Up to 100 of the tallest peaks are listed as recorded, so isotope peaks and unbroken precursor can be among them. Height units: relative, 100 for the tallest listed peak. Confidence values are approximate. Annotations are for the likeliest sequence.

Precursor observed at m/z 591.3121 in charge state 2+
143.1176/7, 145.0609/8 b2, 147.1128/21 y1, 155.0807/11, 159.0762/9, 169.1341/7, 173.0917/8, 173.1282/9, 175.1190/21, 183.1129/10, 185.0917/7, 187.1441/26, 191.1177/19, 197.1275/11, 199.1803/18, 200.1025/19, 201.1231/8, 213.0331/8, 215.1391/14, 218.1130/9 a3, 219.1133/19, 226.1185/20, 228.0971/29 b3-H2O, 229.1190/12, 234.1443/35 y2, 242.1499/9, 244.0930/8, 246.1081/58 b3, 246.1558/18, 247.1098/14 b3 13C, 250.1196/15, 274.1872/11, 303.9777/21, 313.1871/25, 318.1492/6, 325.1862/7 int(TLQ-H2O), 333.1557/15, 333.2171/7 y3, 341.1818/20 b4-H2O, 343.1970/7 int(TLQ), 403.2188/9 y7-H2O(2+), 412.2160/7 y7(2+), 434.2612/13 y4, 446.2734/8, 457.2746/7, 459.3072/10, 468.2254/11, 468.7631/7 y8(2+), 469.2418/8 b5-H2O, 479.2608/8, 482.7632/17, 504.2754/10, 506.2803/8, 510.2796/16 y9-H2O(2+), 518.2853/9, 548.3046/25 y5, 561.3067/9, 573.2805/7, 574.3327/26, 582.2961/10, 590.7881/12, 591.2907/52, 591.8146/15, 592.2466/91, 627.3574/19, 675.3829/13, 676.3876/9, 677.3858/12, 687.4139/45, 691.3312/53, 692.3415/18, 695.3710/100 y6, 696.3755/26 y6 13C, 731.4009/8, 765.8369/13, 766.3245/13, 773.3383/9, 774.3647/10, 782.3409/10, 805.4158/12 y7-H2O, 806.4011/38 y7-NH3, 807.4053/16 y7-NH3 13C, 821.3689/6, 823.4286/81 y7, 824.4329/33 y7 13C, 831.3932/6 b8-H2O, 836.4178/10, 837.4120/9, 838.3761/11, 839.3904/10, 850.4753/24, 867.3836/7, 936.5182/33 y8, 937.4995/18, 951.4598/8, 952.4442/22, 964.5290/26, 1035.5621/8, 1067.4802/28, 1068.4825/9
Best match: SGTLQFNTVSK (high, 99%)
PTMs: none
Molecular formula: C51H84N14O18
Calculated mass: 1180.6088 Da
Mass error: +0.7 ppm
Matched intensity: 36%
Bonds covered: 9 of 10
From protein: Junctional adhesion molecule B (JAM2, A4IFI9)
Protein positions: 196-206
Order taken from the database: S1-G2

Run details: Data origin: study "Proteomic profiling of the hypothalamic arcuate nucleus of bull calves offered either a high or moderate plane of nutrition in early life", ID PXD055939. The origin of the sample is Bos taurus. Sample conditions: material: hypothalamic arcuate nucleus. Digested with trypsin. These are HCD spectra acquired on Q Exactive HF.